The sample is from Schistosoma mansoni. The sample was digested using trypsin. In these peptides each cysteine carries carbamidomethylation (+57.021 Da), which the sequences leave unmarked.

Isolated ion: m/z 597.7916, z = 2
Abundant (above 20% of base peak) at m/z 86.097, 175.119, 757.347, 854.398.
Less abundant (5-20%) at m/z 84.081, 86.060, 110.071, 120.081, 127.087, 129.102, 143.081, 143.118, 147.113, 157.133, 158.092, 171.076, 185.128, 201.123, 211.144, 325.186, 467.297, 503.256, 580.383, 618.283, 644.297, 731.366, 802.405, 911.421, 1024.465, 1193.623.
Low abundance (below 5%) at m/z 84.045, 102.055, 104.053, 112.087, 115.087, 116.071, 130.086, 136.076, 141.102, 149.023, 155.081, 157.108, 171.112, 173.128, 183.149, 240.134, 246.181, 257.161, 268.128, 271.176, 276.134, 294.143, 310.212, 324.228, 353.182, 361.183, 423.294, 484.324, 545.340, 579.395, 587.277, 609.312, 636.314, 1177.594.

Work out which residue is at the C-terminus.
Arginine (R)

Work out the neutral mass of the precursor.
Neutral mass = 2 × (m/z − 1.00728) = 1193.569 Da.

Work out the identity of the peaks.
y1 +R at 175.119, y3 +GE at 361.183, y5 +PE at 587.277, y6 +G at 644.297, y7 +P[+15.9949] at 757.347, y8 +P at 854.398, y9 +G at 911.421, y10 +P[+15.9949] at 1024.465, b2 +GL at 171.112, y1-H2O at 157.108, y1-NH3 at 158.092, a2 at 143.118, internal GP-CO at 127.087, internal P[+15.9949]G-CO at 143.081, internal GP at 155.081, internal P[+15.9949]G at 171.076, internal P[+15.9949]GP at 268.128, imm(E-H2O) at 84.045, imm(L/I) at 86.097, imm(E) at 102.055, imm(R-NH3) at 112.087

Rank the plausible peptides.
GLP[+15.9949]GPP[+15.9949]GPEGER
Confidence: fairly confident

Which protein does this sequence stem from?
Putative collagen alpha-1(V) chain (G4V8A8), residues 77 to 88.

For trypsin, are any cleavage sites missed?
There are none.

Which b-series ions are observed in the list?
b2.